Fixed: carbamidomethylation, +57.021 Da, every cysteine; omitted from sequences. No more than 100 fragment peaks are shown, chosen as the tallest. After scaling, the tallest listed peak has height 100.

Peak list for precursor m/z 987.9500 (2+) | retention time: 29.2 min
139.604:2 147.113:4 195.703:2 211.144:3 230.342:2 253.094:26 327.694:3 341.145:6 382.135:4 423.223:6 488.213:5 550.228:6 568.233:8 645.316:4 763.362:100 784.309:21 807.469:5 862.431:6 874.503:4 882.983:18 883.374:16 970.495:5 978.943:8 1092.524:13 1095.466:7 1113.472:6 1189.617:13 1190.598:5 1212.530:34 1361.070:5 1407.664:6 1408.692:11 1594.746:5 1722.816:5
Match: HDESVTDVTEVPQDFEK
ID confidence: 99%
Mods: none
Error: +0.0 ppm
Matched intensity: 77%
Backbone bonds with an ion: 9 of 16
Source protein: Kinesin-like protein KIF16B (KIF16B, Q96L93)
Location: 878-894
Measured neutral mass: 1973.885 Da
Ion assignments: 147.113 = y1, 253.094 = b2, 341.145 = int(PQD), 382.135 = b3, 423.223 = y3, 488.213 = int(PQDF), 550.228 = b5-H2O, 568.233 = b5, 763.362 = y6, 784.309 = b7, 862.431 = y7, 883.374 = b8, 978.943 = p-H2O²⁺, 1092.524 = y9, 1095.466 = b10-H2O, 1113.472 = b10, 1212.530 = b11, 1407.664 = y12, 1722.816 = y15

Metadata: Source species: Homo sapiens. These are HCD spectra.